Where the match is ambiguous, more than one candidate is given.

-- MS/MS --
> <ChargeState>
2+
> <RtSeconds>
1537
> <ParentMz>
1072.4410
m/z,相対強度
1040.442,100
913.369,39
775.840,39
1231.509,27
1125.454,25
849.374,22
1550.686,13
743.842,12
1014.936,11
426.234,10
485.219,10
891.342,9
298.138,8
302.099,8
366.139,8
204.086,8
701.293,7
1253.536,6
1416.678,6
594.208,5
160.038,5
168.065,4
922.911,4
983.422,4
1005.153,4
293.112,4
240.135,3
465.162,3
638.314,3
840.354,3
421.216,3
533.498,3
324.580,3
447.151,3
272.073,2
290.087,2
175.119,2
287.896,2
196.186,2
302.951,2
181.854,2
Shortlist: {"DGEYEPAEKPDPDTDYM[+15.9949]R": "99%"}
Theoretical neutral mass: 2142.8688 Da | Intensity explained: 84% | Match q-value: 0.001 | Observed mass: 2142.867 Da | Order taken from the database: G2-E3, P6-E8, P10-D11, P12-D13, T14-D15, Y16-M17
Interpreted peaks: y1 (175.119), y3 (485.219), y5 (701.293), y7 (913.369), y9 (1125.454), y10 (1253.536), y13 (1550.686), y13++ (775.840), y14++ (840.354), y17++ (1014.936), b3 (302.099), b4 (465.162), b5 (594.208), b8 (891.342), b11 (1231.509), y7-CH4SO (849.374), y13-CH4SO++ (743.842), b4-H2O (447.151), precursor-CH4SO++ (1040.442), internal EY (293.112), internal EPA (298.138), internal PAEK (426.234), internal PAEKPD (638.314)

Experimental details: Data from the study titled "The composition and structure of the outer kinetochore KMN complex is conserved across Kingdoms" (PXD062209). The material is from Arabidopsis thaliana. Affinity purification coupled to mass spectrometry in Arabidopsis cell suspension cultures was used to define the composition of the outer kinetochore KMN complex in plants. DSN1, CSM1 (N- and C-terminal GSrhino fusions) and KNL1 (N-terminal fusion) served as baits, each purified in triplicate. Interactors were filtered against a large control AP-MS dataset of non-related baits. Enzymatic digestion was performed using trypsin. MS used: Q Exactive.